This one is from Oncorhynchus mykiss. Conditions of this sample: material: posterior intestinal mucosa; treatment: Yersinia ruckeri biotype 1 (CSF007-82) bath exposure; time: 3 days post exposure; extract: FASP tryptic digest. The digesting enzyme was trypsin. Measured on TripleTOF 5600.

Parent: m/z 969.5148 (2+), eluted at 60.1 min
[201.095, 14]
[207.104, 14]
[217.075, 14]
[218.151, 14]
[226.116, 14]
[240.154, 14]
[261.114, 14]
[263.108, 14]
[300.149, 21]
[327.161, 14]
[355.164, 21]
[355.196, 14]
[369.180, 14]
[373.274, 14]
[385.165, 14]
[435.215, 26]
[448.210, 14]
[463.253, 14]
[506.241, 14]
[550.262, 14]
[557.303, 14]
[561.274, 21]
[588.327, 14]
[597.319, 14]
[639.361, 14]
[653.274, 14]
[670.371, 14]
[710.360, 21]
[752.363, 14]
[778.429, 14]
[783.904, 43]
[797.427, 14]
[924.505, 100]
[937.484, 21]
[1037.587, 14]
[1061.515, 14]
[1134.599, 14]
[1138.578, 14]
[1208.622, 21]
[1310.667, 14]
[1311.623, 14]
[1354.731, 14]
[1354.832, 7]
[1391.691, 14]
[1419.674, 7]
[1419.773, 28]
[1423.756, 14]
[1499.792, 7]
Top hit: AQVDTLGSELPPLQAAEAK (probable, 90%)
PTMs: none | Formula: C84H140N22O30 | Calculated mass: 1937.0106 Da | Backbone bonds with an ion: 6 of 18 | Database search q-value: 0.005 | Observed mass: 1937.015 Da | Order not fixed by the main ion series: A1-T5, G7-E9, L13-E17, A18-K19
Matched peaks: 924.505 y9 | 1208.622 b12 | 218.151 y2 | 1037.587 y10 | 1310.667 y13 | 1423.756 y14